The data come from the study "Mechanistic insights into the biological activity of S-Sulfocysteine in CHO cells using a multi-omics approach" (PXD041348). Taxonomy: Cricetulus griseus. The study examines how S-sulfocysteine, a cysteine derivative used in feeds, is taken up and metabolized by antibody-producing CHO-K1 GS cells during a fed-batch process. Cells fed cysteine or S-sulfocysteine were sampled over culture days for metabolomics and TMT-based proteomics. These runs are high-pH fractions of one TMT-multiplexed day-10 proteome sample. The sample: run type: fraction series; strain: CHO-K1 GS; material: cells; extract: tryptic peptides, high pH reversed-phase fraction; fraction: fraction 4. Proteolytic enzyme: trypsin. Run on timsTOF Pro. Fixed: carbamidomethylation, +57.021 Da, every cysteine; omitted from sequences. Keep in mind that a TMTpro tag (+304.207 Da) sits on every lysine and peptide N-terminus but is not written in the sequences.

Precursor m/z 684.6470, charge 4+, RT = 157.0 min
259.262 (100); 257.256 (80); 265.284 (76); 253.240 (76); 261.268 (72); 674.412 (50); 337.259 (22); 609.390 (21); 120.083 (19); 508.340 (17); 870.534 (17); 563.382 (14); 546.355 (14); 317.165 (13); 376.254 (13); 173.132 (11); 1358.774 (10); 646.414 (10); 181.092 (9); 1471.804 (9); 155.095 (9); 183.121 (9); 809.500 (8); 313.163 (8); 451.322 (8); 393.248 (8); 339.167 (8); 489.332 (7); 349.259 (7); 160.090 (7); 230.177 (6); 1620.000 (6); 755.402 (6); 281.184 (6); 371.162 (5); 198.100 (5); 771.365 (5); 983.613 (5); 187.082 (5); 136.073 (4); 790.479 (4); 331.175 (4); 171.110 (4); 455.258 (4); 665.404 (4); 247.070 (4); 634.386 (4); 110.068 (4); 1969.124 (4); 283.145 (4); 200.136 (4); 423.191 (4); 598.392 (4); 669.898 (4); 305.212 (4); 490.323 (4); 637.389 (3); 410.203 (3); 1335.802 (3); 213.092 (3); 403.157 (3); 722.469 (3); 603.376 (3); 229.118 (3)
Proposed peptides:
- ALGQPVLQNLAMTGEVSLTGK (99%)
Modifications: only the fixed ones; Chemical formula: C108[13C]14H209N27[15N]4O36S; Theoretical neutral mass: 2734.5548 Da; Precursor mass error: +1.5 ppm; Bonds covered: 11 of 20; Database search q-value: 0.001; Taxon: Cricetulus griseus; Measured neutral mass: 2734.559 Da; Peptide ends: one end was not made by the enzyme
Peak assignments: 674.412 b4; 609.390 y3; 508.340 y2; 870.534 b6; 546.355 b3; 376.254 b1; 646.414 a4; 809.500 y5; 451.322 y1; 489.332 b2; 983.613 b7; 305.212 intact tag; 722.469 y4